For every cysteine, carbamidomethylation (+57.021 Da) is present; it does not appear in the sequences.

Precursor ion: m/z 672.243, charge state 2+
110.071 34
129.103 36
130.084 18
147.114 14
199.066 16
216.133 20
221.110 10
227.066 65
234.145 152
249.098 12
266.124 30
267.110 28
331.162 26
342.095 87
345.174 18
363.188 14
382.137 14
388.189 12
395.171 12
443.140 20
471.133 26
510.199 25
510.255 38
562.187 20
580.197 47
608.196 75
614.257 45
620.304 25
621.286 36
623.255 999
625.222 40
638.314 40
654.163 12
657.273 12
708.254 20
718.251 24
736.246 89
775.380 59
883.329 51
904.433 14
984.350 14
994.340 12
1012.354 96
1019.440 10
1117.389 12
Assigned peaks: y1 = 147.114 | y2 = 234.145 | y3 = 363.188 | y4 = 510.255 | y5 = 638.314 | y6 = 775.380 | y6(2+) = 388.189 | y8 = 1019.440 | y1-H2O = 129.103 | y1-NH3 = 130.084 | y2-H2O = 216.133 | y3-H2O = 345.174 | y5-H2O = 620.304 | y5-NH3 = 621.286 | b2-H3PO4 = 227.066 | b3-H3PO4 = 342.095 | b4-H3PO4 = 471.133 | b5-H3PO4 = 608.196 | b6-H3PO4 = 736.246 | b7-H3PO4 = 883.329 | b8-H3PO4 = 1012.354 | precursor-H3PO4(2+) = 623.255 | int(EH-H2O) = 249.098 | int(HQ) = 266.124 | int(EH) = 267.110 | int(DEH) = 382.137 | immonium H = 110.071
Peptide: (ac)-S(ph)DDEHQFESK 99%
Mods: acetylation on the N-terminus and phosphorylation on S1 | Formula: C52H75N14O26P | Explained intensity: 85% | Cleavages seen: 7 of 9 | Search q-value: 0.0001 | Residues whose order the peaks leave open: S1-D2, D3-E4

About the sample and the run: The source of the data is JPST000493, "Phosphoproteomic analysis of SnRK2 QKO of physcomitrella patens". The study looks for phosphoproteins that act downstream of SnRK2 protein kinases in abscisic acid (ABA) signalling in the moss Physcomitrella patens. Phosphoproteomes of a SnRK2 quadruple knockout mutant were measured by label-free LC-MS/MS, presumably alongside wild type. The sample: organism: Physcomitrella patens. For digestion, trypsin was used. Measured on TripleTOF 5600.